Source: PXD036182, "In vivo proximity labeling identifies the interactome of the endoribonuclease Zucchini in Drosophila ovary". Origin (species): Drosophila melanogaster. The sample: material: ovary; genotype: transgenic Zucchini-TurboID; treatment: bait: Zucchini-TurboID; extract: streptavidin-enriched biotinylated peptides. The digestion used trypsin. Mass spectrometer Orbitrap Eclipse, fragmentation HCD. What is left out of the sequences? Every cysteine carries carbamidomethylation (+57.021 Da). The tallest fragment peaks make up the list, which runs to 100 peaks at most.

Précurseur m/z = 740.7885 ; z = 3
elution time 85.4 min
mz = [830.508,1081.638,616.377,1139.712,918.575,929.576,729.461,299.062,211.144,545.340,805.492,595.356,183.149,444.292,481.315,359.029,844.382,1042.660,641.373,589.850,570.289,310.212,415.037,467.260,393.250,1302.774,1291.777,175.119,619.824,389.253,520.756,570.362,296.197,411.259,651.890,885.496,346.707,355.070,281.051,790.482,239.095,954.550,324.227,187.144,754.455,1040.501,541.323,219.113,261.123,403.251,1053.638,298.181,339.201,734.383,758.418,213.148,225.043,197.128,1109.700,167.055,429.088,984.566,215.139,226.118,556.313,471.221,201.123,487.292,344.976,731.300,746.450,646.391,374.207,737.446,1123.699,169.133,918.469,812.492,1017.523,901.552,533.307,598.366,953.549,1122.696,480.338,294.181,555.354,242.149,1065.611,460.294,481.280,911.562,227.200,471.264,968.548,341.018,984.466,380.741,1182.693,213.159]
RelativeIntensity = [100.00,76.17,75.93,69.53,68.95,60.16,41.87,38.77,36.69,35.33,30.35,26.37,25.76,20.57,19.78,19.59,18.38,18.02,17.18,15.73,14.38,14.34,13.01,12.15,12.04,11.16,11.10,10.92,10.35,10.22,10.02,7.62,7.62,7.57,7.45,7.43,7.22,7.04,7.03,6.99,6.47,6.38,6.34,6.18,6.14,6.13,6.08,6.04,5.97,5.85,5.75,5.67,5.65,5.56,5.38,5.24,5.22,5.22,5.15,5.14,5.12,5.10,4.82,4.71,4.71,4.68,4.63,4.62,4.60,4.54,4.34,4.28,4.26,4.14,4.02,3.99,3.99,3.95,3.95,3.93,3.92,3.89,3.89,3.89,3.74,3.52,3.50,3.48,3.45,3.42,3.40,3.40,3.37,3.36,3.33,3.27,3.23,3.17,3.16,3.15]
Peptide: KPQLQPLIYPLVTIATGVIR
Assignment confidence: 0.99
Molecular formula: C105H178N26O26
Theoretical neutral mass: 2219.3406 Da
Precursor error: +1.4 ppm
Intensity explained: 71%
Bonds covered: 13 of 19
Species: Drosophila melanogaster
Measured neutral mass: 2219.344 Da
Interpreted peaks:
mz,ion
830.51,y8
1081.64,b9
616.38,y6
1139.71,y11
918.58,b8
929.58,y9
729.46,y7
211.14,internal-PL
545.34,y5
805.49,b7
595.36,b5
183.15,internal-PL-CO
444.29,y4
1042.66,y10
589.85,b10^2
310.21,internal-PLV
467.26,internal-PQLQ
1302.77,y12
1291.78,b11
175.12,y1
570.36,y11^2
411.26,internal-PLVT
651.89,y12^2
346.71,b6^2
324.23,internal-PLI
187.14,internal-TI-CO
541.32,b9^2
261.12,internal-YP
403.25,b7^2
1053.64,a9
298.18,b5^2
339.20,internal-PQL
197.13,internal-TI-H2O
215.14,internal-TI
226.12,internal-PQ
201.12,internal-VT
487.29,internal-PLIY
746.45,b13^2
646.39,b11^2
374.21,internal-IYP
737.45,b13-H2O^2
1123.70,y11-NH3 M+1
812.49,y8-H2O
901.55,b8-NH3
598.37,y6-H2O
1122.70,y11-NH3
242.15,internal-QL
911.56,y9-H2O
213.16,internal-LV